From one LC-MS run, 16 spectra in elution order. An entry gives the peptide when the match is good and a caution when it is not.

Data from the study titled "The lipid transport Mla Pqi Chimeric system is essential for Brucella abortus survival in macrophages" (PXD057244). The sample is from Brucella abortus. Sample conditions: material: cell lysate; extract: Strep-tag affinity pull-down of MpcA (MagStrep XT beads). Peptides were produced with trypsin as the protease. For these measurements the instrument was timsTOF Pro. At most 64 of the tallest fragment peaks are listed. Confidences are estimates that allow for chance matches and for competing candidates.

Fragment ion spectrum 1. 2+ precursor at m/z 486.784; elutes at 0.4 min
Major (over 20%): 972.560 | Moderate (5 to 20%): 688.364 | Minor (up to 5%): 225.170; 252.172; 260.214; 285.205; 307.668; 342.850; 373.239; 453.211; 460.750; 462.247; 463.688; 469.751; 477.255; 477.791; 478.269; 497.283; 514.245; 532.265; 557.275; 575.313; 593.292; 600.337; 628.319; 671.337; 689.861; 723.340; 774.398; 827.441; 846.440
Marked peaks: nothing assigned
Proposed peptides: no reliable match

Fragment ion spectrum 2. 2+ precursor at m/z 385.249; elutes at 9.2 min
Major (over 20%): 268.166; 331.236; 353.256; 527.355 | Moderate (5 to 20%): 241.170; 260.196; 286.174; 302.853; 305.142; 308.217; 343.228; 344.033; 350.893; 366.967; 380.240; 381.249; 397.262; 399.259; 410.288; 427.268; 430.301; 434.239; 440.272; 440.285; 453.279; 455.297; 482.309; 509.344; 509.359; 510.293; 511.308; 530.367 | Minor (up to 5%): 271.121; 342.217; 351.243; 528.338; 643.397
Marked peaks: 260.20 [y(2)]; 268.17 [internal-PVA]; 331.24 [y(3)]; 381.25 [internal-PVAL]; 430.30 [y(4)]; 527.36 [y(5)]
Proposed peptides:
  GGKPVALK (75%)
  another sequence or form (25%)

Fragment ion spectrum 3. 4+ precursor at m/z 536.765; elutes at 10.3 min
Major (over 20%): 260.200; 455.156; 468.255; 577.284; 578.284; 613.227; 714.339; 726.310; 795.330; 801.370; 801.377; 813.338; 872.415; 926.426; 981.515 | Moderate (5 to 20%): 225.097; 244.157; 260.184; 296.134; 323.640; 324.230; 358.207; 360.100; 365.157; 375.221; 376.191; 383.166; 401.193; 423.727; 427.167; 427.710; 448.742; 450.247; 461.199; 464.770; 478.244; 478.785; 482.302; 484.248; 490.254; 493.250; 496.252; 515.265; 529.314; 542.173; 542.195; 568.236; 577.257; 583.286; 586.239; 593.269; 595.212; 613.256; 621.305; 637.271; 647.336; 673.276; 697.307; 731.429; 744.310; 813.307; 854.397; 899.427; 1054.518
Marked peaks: nothing assigned
Proposed peptides: no peptide assigned
Part of the spectrum fits: SLASHSDDLK/2 at m/z 536.77, with 375.22 [y(3)]; 490.25 [y(4)]; 496.25 [b(5)]; 577.28 [y(5)]; 583.29 [b(6)]; 714.34 [y(6)]; 801.37 [y(7)]; 813.34 [b(8)]; 872.42 [y(8)]; 926.43 [b(9)]

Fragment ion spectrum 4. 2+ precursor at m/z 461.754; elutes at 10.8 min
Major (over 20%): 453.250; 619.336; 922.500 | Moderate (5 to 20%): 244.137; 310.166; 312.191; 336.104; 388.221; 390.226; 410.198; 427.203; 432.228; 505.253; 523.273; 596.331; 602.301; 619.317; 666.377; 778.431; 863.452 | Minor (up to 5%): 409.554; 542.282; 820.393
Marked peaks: nothing assigned
Proposed peptides: unassigned

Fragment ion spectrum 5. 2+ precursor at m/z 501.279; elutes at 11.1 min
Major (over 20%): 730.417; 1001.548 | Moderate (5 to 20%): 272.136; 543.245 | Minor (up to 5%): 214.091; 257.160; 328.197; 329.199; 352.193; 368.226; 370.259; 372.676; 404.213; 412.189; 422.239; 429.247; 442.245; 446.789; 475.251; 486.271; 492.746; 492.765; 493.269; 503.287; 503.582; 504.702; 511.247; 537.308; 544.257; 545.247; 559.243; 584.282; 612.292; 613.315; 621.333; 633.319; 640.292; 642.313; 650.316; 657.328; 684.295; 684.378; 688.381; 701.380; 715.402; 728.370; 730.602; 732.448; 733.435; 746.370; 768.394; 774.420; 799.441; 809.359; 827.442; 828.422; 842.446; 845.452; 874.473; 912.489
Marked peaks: nothing assigned
Proposed peptides: none found

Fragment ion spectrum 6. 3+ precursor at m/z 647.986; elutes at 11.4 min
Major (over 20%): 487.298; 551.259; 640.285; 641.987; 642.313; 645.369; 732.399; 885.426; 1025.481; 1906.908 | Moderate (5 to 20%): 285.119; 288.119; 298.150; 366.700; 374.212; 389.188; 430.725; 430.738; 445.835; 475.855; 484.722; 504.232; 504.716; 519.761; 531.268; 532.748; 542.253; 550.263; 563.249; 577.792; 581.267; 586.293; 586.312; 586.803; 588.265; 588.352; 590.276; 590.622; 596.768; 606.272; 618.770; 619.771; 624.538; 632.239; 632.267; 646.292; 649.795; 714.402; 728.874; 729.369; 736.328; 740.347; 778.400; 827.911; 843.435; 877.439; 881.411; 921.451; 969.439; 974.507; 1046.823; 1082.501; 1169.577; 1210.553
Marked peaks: nothing assigned
Proposed peptides: none found

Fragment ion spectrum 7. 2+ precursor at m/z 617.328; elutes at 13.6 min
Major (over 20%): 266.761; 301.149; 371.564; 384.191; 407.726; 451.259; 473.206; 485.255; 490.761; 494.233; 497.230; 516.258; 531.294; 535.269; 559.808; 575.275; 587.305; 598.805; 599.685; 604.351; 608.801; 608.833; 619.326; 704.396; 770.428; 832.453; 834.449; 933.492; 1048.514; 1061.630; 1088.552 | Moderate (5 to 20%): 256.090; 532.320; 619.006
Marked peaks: 301.15 [b(3)]; 384.19 [b(4)-H2O]; 407.73 [y(7)-H2O++]; 531.29 [y(9)++]; 559.81 [y(10)++]; 608.80 [prec-NH3++]; 704.40 [y(6)]; 832.45 [y(7)]; 933.49 [y(8)]
Proposed peptides:
  DGKTQTLTVDR (90%)

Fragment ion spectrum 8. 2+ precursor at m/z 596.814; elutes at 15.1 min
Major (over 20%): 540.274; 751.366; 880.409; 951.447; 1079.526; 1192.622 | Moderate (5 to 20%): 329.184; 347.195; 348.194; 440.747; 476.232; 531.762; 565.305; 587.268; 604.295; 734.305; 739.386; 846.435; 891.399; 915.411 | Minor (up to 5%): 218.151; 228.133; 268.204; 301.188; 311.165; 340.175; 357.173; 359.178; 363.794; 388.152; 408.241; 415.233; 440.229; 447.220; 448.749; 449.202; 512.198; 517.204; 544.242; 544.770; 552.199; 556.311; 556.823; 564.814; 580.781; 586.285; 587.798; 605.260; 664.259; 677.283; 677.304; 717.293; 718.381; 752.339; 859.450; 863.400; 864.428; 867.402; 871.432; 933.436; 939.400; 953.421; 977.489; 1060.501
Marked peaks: nothing assigned
Proposed peptides: not identified

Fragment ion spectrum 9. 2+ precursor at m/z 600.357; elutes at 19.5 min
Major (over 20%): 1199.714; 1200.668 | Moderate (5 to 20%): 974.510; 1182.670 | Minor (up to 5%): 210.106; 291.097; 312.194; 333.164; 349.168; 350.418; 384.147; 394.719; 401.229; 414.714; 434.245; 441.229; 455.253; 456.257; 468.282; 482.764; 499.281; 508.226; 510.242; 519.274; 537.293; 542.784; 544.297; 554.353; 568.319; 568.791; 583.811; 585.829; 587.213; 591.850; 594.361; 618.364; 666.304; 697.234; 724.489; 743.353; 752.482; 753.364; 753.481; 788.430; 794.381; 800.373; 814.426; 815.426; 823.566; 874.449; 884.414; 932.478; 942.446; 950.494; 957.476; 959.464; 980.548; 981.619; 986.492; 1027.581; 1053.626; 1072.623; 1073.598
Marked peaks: nothing assigned
Proposed peptides: unidentified

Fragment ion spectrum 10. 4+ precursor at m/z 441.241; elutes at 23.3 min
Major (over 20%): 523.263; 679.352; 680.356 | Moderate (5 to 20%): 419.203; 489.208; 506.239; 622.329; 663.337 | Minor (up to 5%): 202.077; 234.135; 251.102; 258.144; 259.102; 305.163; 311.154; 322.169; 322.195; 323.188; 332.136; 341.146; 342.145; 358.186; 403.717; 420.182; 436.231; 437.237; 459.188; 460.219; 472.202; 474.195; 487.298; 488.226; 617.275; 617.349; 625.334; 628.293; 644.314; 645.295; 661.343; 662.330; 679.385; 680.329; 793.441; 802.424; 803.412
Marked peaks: nothing assigned
Proposed peptides: no confident match
Part of the spectrum fits: SIGVSNFR/2 at m/z 440.24, with 258.14 [b(3)]; 436.23 [y(3)]; 523.26 [y(4)]; 622.33 [y(5)]; 679.35 [y(6)]

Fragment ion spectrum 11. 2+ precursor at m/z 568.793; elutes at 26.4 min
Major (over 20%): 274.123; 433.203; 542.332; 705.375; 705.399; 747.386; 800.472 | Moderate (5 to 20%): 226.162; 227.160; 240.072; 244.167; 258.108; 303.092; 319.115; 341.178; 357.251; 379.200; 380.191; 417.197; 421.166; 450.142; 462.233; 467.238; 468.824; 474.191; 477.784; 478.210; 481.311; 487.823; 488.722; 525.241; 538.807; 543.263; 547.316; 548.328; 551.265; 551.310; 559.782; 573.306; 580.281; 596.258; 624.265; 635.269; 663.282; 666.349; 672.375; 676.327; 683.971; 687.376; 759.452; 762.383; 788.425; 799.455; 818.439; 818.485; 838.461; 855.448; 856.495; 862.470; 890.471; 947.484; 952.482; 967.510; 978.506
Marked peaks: nothing assigned
Proposed peptides: no peptide assigned

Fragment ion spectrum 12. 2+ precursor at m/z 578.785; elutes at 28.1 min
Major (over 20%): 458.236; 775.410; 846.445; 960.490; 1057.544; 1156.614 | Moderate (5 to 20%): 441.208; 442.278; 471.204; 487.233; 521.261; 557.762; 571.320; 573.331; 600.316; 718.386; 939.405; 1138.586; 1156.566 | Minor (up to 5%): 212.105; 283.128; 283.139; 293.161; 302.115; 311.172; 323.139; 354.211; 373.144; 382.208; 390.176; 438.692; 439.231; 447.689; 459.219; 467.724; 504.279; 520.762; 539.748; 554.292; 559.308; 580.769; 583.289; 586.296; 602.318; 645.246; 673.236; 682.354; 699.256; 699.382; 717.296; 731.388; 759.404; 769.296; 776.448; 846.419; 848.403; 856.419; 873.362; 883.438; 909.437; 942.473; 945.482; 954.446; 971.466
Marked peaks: nothing assigned
Proposed peptides: no peptide assigned
Part of the spectrum fits: VPNAGFIPADR/2 at m/z 578.81, with 311.17 [b(3)]; 382.21 [b(4)]; 439.23 [b(5)]; 458.24 [y(4)]; 571.32 [y(5)]; 586.30 [b(6)]; 699.38 [b(7)]; 718.39 [y(6)]; 775.41 [y(7)]; 846.45 [y(8)]; 960.49 [y(9)]; 1057.54 [y(10)]

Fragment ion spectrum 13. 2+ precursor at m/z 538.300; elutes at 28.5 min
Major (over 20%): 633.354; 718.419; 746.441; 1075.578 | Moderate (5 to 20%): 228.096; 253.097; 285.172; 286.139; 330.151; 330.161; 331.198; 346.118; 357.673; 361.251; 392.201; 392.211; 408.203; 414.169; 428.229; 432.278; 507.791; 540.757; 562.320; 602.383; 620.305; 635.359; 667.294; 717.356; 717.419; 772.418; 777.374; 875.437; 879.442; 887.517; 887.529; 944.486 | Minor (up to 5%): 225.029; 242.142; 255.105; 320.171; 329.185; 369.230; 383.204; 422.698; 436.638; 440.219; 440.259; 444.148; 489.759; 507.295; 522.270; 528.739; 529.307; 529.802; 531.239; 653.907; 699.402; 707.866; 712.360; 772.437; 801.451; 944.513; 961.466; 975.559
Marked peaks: nothing assigned
Proposed peptides: no reliable match

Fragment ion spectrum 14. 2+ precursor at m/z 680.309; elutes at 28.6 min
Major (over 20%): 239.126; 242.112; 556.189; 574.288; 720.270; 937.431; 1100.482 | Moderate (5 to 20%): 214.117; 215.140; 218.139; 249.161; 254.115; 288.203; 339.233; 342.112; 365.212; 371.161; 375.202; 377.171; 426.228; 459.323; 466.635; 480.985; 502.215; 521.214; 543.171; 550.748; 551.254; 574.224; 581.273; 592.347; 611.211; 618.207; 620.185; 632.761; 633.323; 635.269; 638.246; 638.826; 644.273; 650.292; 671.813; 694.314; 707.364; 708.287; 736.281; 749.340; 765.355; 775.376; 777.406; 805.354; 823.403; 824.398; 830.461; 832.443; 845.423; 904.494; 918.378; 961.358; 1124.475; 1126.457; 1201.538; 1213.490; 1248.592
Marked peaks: nothing assigned
Proposed peptides: unassigned

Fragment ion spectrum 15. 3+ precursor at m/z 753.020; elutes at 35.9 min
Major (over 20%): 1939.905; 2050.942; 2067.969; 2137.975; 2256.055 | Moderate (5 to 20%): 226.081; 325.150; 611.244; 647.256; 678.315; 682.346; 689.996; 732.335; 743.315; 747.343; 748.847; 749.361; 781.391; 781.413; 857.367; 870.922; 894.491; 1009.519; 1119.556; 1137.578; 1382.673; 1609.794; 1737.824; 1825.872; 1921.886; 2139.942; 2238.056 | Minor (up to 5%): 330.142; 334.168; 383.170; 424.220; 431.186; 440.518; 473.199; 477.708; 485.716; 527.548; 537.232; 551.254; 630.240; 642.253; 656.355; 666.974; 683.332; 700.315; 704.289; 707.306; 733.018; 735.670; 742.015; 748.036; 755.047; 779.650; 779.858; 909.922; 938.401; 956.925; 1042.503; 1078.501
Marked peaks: nothing assigned
Proposed peptides: unknown
Part of the spectrum fits: TSQNSELNNMQDLVEDYKK/3 at m/z 752.68, with 431.19 [b(4)]; 781.41 [y(6)]; 894.49 [y(7)]; 1009.52 [y(8)]; 1137.58 [y(9)]; 1609.79 [y(13)]; 1825.87 [y(15)]; 1939.91 [y(16)]; 2067.97 [y(17)]

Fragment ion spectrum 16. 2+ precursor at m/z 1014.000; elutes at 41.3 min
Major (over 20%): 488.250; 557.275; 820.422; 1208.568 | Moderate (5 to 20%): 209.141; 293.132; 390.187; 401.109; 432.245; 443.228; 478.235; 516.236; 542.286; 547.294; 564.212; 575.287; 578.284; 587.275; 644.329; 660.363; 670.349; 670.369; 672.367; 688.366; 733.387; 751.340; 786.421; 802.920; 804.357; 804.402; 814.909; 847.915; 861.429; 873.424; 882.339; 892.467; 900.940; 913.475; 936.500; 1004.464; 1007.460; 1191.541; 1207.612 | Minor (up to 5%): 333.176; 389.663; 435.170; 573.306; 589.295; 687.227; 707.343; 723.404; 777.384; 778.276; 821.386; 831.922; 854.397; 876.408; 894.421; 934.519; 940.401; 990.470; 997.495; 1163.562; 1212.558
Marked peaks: nothing assigned
Proposed peptides: unidentified